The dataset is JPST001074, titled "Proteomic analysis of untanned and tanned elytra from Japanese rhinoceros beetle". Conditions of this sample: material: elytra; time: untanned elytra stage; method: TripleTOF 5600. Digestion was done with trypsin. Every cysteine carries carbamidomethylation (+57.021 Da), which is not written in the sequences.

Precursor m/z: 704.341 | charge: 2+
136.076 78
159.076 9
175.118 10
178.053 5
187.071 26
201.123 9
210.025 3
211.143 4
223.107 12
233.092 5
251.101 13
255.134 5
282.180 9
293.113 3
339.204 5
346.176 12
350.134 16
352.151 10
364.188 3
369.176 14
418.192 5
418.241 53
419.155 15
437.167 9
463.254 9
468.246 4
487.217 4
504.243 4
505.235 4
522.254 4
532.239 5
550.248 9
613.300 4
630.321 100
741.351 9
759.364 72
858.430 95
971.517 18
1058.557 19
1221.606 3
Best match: GQ[Deamidated]YSLVEPDGSVR, probability 0.98
Mods: deamidation on Q2
Monoisotopic mass: 1406.6678 Da
Intensity explained: 89%
Peak labels: 136.08 [imm Y] | 159.08 [a2] | 175.12 [y1] | 187.07 [b2] | 201.12 [int SL] | 223.11 [int YS-CO] | 233.09 [int YS-H2O] | 251.10 [int YS] | 293.11 [int Q[Deamidated]Y] | 346.18 [int YSL-H2O] | 350.13 [b3] | 364.19 [int YSL] | 418.24 [y4] | 419.16 [b4-H2O] | 437.17 [b4] | 463.25 [int YSLV] | 522.25 [a5] | 532.24 [b5-H2O] | 550.25 [b5] | 613.30 [y6-NH3] | 630.32 [y6] | 741.35 [y7-H2O] | 759.36 [y7] | 858.43 [y8] | 971.52 [y9] | 1058.56 [y10] | 1221.61 [y11]